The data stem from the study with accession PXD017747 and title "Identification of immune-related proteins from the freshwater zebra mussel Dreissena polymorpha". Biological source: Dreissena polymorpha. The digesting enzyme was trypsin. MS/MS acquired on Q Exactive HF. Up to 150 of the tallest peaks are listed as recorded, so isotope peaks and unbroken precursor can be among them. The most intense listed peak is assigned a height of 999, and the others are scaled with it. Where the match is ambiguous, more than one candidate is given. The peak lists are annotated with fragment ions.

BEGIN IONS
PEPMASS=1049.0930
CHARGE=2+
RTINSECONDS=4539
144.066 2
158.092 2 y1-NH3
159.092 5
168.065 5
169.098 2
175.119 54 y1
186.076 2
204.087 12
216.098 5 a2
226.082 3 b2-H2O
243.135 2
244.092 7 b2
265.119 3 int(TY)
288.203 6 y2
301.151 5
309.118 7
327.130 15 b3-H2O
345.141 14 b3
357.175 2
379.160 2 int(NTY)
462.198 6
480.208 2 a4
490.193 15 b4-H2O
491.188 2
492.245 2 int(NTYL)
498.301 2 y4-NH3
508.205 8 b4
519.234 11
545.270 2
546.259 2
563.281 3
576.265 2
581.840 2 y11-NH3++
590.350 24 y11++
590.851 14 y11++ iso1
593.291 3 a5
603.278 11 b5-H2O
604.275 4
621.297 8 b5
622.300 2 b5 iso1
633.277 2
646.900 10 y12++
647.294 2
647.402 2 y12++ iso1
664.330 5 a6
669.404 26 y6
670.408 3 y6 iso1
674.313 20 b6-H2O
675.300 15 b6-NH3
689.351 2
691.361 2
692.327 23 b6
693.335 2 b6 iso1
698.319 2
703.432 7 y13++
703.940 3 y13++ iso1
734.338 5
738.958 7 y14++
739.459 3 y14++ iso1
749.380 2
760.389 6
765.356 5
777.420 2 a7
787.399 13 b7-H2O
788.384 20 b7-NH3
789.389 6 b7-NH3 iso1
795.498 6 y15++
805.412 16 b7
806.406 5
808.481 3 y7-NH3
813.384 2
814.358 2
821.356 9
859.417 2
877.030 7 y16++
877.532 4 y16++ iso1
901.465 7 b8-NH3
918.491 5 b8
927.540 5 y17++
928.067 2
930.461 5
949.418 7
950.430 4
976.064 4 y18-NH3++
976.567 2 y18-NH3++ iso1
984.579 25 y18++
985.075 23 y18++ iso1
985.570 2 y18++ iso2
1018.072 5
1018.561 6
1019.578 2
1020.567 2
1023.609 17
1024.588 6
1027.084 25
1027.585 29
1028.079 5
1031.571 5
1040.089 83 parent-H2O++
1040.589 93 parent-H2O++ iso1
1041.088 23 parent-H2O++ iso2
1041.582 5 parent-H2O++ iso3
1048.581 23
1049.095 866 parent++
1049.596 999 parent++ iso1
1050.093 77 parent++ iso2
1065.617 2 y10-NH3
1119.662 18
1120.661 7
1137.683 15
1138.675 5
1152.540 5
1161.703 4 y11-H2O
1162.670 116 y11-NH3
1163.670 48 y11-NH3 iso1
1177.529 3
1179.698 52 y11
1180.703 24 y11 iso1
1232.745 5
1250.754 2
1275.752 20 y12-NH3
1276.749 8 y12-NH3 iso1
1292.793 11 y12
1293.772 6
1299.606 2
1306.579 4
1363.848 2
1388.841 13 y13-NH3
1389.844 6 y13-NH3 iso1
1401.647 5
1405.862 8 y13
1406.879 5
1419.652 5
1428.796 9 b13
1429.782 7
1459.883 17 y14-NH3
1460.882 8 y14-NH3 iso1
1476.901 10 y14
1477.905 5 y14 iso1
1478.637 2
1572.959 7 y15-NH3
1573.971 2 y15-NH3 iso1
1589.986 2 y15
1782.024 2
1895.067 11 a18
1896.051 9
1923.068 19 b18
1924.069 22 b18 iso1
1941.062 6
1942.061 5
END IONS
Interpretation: ENTYLALIPGTVRPGNILR
Confidence: 0.99
Elemental formula: C94H157N27O27
Cleavages seen: 11 of 18
From protein: Uncharacterized protein (DPMN_108715, A0A9D4K9F4)
Protein positions: 19-37
Protein's organism: Dreissena polymorpha
Cleavage: one end was not made by the enzyme
Order not fixed by the main ion series: P9-R13, P14-I17